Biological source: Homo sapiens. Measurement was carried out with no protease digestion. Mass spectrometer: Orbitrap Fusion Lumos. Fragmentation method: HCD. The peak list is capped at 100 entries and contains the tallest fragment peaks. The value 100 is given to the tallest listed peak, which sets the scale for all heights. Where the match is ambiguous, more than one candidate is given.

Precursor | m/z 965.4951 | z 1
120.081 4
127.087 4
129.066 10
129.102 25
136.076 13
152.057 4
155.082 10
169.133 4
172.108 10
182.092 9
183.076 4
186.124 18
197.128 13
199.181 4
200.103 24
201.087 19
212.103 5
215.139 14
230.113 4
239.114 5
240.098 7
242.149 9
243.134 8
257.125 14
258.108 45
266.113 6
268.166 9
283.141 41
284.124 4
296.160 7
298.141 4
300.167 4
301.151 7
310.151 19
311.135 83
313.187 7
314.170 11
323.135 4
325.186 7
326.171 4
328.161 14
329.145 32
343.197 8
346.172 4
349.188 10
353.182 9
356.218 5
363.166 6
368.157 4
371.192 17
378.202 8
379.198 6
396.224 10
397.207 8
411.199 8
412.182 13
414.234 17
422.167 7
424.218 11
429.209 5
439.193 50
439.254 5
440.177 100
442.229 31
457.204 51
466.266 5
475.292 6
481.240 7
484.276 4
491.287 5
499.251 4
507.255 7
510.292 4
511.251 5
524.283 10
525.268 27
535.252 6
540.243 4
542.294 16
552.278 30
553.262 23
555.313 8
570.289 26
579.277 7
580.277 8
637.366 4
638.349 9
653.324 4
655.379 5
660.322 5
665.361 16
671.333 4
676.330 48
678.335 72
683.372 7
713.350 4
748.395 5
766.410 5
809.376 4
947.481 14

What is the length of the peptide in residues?
A total of 9 residues.

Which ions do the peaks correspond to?
136.076: immonium Y | 172.108: a2 | 200.103: b2 | 240.098: int. GAE-H2O | 257.125: b3 | 258.108: int. GAE | 296.160: int. AEI-H2O | 300.167: a4 | 310.151: b4-H2O | 311.135: b4-NH3 | 314.170: int. AEI | 328.161: b4 | 329.145: int. AGAE | 356.218: int. EIL | 371.192: int. GAEI | 378.202: y3-H2O | 429.209: a5 | 439.193: b5-H2O | 440.177: b5-NH3 | 457.204: b5 | 491.287: y4-H2O | 542.294: a6 | 552.278: b6-H2O | 553.262: b6-NH3 | 570.289: b6 | 655.379: a7 | 665.361: b7-H2O | 683.372: b7 | 947.481: prec-H2O

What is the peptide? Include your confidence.
QAGAEILTY, probability 0.95

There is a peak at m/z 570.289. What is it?
The ion observed at m/z 570.289 is b6. It represents the first 6 residues (QAGAEI), charge 1+.

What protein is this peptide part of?
Deaminated glutathione amidase (NIT1, Q86X76), residues 217 to 225.

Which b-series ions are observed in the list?
b2, b3, b4, b5, b6 and b7.

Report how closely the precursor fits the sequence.
Error +1.3 ppm vs. calculated m/z 965.4938.